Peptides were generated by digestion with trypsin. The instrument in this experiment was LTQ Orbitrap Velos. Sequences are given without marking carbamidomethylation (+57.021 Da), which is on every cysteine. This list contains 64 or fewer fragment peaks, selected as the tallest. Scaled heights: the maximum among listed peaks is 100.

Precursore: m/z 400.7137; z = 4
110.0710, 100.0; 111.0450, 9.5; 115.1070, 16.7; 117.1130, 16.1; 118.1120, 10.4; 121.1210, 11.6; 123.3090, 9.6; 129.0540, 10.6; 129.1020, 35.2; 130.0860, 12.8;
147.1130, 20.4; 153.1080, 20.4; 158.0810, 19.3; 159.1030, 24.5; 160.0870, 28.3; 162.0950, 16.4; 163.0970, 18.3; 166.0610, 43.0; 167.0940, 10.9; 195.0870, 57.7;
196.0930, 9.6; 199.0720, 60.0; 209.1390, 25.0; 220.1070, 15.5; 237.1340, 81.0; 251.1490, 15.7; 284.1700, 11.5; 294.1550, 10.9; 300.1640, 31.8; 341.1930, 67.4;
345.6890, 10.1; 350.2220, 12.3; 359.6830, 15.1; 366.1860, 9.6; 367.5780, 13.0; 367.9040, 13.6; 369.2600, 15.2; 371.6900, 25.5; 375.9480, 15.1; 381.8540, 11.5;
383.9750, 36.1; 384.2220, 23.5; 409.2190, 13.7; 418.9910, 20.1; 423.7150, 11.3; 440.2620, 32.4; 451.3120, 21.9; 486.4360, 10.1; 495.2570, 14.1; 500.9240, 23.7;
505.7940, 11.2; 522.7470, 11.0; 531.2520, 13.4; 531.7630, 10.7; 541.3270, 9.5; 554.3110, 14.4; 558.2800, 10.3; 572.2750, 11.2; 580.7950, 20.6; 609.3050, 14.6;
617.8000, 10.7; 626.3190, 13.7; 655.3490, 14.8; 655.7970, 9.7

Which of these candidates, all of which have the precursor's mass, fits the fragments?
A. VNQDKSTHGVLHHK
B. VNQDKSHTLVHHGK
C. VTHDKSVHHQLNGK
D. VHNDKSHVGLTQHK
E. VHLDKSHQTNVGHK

Answer: E (VHLDKSHQTNVGHK). Looking at matched b and y ions, we get 3 for A, 4 for B, 2 for C, 4 for D and 11 for E.

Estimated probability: 99%
Ions assigned: 147.1130 -> y1 | 284.1700 -> y2 | 341.1930 -> y3 | 440.2620 -> y4 | 554.3110 -> y5 | 655.3490 -> y6 | 500.9240 -> y13³⁺ | 375.9480 -> y13⁴⁺ | 237.1340 -> b2 | 350.2220 -> b3 | 409.2190 -> b7²⁺ | 580.7950 -> b10²⁺ | 129.1020 -> y1-H2O | 130.0860 -> y1-NH3 | 495.2570 -> y9-H2O²⁺ | 572.2750 -> b10-NH3²⁺ | 209.1390 -> a2 | 294.1550 -> int. VGH | 110.0710 -> immonium H